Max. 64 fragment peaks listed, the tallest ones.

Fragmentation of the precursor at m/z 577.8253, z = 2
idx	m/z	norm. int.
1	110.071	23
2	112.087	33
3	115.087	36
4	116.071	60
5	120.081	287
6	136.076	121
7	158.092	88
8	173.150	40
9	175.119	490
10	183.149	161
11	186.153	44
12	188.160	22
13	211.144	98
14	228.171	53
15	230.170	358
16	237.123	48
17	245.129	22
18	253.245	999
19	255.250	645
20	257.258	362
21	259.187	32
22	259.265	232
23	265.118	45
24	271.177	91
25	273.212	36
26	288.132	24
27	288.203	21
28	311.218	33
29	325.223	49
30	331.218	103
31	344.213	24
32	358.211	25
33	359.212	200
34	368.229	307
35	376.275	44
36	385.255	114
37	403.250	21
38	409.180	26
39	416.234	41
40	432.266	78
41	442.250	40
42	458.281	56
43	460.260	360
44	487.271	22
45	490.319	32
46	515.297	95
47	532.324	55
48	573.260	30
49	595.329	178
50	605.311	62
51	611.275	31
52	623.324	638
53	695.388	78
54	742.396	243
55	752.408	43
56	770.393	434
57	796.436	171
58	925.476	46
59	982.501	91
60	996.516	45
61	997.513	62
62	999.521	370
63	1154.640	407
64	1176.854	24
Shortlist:
1. [TMT6plex]-ETYFPLR | secure, 99%
Mods: a TMT 6/10/11-plex tag on the N-terminus; Monoisotopic mass: 1153.6334 Da; Error: +2.2 ppm; Backbone bonds with an ion: 6 of 6; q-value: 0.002; Protein: 60S ribosomal protein L35 (KIW84_066393, A0A9D4WFN0); Protein positions: 111-117; Taxon: Pisum sativum; Observed mass: 1153.636 Da; Residues the ladder does not order: none
Assignments: {"imm R-NH3": 112.087, "imm F": 120.081, "imm Y": 136.076, "y1-NH3": 158.092, "y1": 175.119, "int. PL-CO": 183.149, "int. PL": 211.144, "tag ion": 230.170, "int. TY-CO": 237.123, "int. FP": 245.129, "int. TY": 265.118, "y2-NH3": 271.177, "y2": 288.203, "a1": 331.218, "int. FPL": 358.211, "b1": 359.212, "y3-NH3": 368.229, "y3": 385.255, "a2": 432.266, "b2-H2O": 442.250, "b2": 460.260, "y4-NH3": 515.297, "y4": 532.324, "a3": 595.329, "b3-H2O": 605.311, "b3": 623.324, "y5": 695.388, "a4": 742.396, "b4": 770.393, "y6": 796.436, "p": 1154.640}

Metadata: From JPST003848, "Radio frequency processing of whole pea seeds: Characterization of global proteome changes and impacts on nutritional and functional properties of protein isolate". The sample derives from Lathyrus oleraceus subsp. oleraceus. Conditions of this sample: material: seed protein isolate. Cleavage enzyme: trypsin. Instrument | Q Exactive.